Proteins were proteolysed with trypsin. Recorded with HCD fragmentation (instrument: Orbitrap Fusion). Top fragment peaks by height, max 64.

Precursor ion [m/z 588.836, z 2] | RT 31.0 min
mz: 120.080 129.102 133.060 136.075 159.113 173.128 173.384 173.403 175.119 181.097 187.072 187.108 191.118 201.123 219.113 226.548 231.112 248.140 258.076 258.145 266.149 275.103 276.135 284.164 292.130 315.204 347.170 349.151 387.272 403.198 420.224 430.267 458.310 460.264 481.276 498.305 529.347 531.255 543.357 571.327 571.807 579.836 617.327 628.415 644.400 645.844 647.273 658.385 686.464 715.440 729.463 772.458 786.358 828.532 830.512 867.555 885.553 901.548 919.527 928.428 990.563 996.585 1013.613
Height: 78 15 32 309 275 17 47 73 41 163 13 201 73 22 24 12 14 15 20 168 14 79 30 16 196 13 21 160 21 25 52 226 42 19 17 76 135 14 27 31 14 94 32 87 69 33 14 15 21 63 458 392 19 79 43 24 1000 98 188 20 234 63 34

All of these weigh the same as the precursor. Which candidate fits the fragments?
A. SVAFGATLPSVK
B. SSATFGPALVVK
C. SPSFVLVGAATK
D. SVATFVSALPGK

A

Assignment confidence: 99%
Annotated peaks: 430.267 y4; 543.357 y5; 644.400 y6; 715.440 y7; 772.458 y8; 919.527 y9; 460.264 y9(2+); 990.563 y10; 187.108 b2; 258.145 b3; 129.102 y1-H2O; 315.204 y3-H2O; 159.113 a2; 579.836 precursor-H2O(2+); 276.135 internal AFG; 347.170 internal AFGA; 120.080 Imm-F